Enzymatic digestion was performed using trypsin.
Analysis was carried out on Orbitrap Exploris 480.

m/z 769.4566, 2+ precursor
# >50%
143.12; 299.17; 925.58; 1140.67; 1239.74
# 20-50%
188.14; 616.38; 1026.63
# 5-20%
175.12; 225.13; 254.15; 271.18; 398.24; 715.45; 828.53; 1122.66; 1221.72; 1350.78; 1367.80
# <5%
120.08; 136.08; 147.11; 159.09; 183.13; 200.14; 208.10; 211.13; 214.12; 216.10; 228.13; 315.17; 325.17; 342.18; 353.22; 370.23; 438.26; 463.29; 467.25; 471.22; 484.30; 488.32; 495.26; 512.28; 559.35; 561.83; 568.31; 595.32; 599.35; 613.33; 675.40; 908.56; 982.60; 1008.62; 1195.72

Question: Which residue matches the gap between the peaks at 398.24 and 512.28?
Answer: The residue matching the gap of 114.04 is asparagine (N), residue mass 114.04.

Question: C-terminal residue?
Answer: The residue is arginine (R).

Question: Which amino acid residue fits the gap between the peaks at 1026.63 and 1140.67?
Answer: Delta = 114.04; match: asparagine (N) (residue mass 114.04).

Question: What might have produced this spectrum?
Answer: [Carbamidomethyl]-LQVNTPLVGASLLR
ID confidence: very likely

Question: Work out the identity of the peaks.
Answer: a1 at 143.12, y1 at 175.12, NT internal at 216.10, a2 at 271.18, b2 at 299.17, VNT internal at 315.17, QVN internal at 342.18, b3 at 398.24, y9(2+) at 463.29, y4 at 488.32, b4-17 at 495.26, b4 at 512.28, y5 at 559.35, y11-18(2+) at 561.83, b5-18 at 595.32, y6-17 at 599.35, b5 at 613.33, y6 at 616.38, y13-18(2+) at 675.40, y7 at 715.45, y8 at 828.53, y9-17 at 908.56, y9 at 925.58, y10-18 at 1008.62, y10 at 1026.63, y11-18 at 1122.66, y11 at 1140.67, y12-18 at 1221.72, y12 at 1239.74, y13-17 at 1350.78, y13 at 1367.80